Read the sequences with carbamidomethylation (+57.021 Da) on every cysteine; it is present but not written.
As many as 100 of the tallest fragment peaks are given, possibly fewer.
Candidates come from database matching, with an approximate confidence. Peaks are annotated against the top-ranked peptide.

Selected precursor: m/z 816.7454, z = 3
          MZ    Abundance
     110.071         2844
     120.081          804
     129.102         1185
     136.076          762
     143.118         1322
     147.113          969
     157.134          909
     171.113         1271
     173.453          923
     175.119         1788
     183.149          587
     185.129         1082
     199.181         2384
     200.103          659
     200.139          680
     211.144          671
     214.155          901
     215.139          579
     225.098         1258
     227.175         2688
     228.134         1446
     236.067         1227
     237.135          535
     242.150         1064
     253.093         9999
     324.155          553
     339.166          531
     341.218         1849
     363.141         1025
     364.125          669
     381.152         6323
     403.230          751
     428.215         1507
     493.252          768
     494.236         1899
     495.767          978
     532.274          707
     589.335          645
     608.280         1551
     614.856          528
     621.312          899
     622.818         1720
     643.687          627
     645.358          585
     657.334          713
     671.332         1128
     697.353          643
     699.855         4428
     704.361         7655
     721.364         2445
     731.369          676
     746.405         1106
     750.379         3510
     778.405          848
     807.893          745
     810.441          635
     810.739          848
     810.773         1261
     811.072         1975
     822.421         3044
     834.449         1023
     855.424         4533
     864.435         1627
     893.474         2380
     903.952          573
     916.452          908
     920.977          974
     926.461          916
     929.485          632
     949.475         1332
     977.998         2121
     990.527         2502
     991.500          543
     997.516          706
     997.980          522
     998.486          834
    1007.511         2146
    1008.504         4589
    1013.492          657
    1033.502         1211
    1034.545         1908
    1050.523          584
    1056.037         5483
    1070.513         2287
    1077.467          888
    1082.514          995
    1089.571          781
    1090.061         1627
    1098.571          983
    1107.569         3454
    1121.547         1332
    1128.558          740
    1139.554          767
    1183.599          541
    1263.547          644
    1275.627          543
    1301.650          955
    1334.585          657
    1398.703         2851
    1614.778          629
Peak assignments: 175.119 y1 +R, 403.230 y3 +VE, 532.274 y4 +E, 645.358 y5 +I, 746.405 y6 +T, 893.474 y7 +F, 1008.504 y8 +D, 1107.569 y9 +V, 622.818 y10++ +H, 1301.650 y11 +G, 1398.703 y12 +P, 699.855 y12++, 750.379 y13++ +T, 1614.778 y14 +D, 807.893 y14++, 864.435 y15++ +I, 920.977 y16++ +I, 977.998 y17++ +N, 1034.545 y18++ +I, 1098.571 y19++ +Q, 778.405 y20+++ +H, 253.093 b2 +DH, 381.152 b3 +Q, 494.236 b4 +I, 608.280 b5 +N, 721.364 b6 +I, 834.449 b7 +I, 949.475 b8 +D, 1050.523 b9 +T, 671.332 b12++ +PGH, 855.424 y15-H2O++, 1090.061 y19-NH3++, 363.141 b3-H2O, 364.125 b3-NH3, 1033.502 b9-NH3, 1128.558 b20-H2O++, 225.098 a2, 810.739 parent-H2O+++, 811.072 parent-NH3+++, 199.181 int II-CO, 200.139 int IN-CO, 214.155 int QI-CO, 215.139 int TI, 227.175 int II, 228.134 int IN, 237.135 int HV, 242.150 int QI, 341.218 int INI, 493.252 int HQIN, 110.071 Imm-H, 120.081 Imm-F
Assignment: DHQINIIDTPGHVDFTIEVER
Conf.: secure
PTMs: none
Elemental formula: C107H166N30O36
Calculated monoisotopic mass: 2447.2081 Da
Bond coverage: 19 of 20
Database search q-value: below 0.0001
Taxon: Sulfurospirillum multivorans
Observed mass: 2447.214 Da
Residues whose order the peaks leave open: V19-E20

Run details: The study's record names Sulfurospirillum multivorans and Sulfurospirillum cavolei NBRC 109482. The sample: material: cells; extract: crude extract, short SDS gel cleanup. Peptides were produced with trypsin as the protease. The mass spectrometer used was Orbitrap Fusion, with HCD as the fragmentation method.